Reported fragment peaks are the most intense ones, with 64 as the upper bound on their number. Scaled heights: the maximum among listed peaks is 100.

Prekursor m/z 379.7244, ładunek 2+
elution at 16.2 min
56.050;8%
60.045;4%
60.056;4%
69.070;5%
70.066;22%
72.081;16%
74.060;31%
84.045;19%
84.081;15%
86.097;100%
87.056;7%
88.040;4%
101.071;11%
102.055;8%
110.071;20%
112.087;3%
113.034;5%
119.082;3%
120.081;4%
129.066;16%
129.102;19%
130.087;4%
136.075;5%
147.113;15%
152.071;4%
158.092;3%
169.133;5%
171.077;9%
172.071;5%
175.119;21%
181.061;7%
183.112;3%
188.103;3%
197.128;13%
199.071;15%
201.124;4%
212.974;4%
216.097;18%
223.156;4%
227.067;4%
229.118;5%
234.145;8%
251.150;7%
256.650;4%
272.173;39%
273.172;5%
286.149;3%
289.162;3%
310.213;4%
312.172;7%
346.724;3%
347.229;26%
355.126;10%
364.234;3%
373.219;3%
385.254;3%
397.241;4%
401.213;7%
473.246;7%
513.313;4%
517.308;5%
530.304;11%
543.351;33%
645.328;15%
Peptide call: TNPVLSK
Estimated probability: 95%
Could also be: none in contention
Formula: C33H59N9O11 | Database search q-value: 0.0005 | Precursor neutral mass: 757.434 Da | Residues whose order the peaks leave open: T1-N2, P3-V4
Labelled peaks:
60.045: immonium S
70.066: immonium P
72.081: immonium V
74.060: a1
84.081: immonium K-NH3
86.097: immonium L/I
87.056: immonium N
129.102: y1-H2O
130.087: y1-NH3
147.113: y1
169.133: internal PV-CO
183.112: internal LS-H2O
188.103: a2
197.128: internal PV
199.071: b2-NH3
201.124: internal LS
216.097: b2
234.145: y2
310.213: internal PVL
347.229: y3
397.241: internal PVLS
543.351: y5

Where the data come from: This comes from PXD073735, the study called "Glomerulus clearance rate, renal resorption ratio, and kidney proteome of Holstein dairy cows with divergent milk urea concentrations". Sample organism: Bos taurus. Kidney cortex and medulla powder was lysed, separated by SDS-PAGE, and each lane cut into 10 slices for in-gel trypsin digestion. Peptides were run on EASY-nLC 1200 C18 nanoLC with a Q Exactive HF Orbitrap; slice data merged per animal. Sample details: strain: German Holstein; material: kidney cortex and medulla; medium: total mixed ration, 15% crude protein. The digest was prepared with trypsin. The experiment used Q Exactive HF as its mass spectrometer.